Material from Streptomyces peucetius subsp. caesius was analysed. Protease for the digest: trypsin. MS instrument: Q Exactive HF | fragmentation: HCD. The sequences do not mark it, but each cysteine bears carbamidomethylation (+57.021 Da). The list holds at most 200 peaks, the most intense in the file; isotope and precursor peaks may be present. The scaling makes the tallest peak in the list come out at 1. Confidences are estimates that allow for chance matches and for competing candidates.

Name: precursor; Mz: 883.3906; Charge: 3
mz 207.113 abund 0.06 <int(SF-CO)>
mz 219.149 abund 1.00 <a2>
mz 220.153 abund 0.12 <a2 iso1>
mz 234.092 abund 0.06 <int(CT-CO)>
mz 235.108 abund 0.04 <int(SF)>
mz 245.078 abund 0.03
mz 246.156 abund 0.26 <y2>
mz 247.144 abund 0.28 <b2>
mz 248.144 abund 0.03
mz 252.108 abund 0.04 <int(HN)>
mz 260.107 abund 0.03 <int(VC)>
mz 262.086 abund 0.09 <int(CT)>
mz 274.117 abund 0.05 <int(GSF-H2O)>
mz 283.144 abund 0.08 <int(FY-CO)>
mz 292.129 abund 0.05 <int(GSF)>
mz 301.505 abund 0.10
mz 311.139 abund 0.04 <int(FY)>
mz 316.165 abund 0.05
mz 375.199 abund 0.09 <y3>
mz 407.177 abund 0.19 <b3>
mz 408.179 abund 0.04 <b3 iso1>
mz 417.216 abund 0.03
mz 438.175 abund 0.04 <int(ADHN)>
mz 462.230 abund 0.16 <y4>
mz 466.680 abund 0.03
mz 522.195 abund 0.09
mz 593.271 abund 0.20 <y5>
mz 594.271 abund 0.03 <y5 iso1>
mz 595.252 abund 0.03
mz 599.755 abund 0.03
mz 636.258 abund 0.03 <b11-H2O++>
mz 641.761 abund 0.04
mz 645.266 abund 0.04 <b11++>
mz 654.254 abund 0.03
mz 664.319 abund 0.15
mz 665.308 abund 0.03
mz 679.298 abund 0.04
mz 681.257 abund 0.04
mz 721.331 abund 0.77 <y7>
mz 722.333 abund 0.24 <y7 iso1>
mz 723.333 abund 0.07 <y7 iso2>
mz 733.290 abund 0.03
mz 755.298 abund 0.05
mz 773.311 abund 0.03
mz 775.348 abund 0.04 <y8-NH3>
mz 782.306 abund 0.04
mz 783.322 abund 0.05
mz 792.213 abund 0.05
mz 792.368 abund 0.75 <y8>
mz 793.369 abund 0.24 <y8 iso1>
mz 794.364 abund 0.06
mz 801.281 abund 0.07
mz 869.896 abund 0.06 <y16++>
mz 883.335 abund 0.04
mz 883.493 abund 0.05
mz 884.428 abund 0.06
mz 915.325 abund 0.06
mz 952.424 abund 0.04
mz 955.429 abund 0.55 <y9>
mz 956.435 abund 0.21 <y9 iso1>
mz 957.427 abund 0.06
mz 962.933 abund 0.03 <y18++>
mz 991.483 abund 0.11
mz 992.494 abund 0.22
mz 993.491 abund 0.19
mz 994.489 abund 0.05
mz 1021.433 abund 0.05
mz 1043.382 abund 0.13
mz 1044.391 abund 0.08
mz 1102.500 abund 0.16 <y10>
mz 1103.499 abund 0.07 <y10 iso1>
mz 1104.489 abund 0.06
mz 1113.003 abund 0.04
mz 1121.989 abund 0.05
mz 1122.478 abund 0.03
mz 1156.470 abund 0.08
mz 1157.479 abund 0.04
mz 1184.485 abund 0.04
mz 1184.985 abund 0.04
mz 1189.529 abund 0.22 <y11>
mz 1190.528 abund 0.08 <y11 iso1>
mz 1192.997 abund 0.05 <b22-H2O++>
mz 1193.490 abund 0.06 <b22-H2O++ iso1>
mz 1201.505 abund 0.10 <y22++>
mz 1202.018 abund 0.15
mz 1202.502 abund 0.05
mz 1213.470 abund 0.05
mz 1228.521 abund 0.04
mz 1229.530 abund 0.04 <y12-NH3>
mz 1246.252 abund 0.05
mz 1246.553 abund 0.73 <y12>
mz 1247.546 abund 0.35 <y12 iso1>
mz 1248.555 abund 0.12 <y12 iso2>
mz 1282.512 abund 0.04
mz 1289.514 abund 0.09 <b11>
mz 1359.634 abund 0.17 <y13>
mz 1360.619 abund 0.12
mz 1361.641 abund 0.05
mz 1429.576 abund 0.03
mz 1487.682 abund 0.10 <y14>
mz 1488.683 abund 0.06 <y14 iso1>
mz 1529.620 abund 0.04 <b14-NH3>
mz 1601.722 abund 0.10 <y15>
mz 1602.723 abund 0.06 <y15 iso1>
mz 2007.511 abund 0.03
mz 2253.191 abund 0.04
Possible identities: {"FVCTTDADHNQIGSFYAGAMSEAR": "99%"}
Mods: only the fixed ones
Elemental formula: C112H166N32O39S2
Bond coverage: 17 of 23
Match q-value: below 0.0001
Precursor neutral mass: 2647.150 Da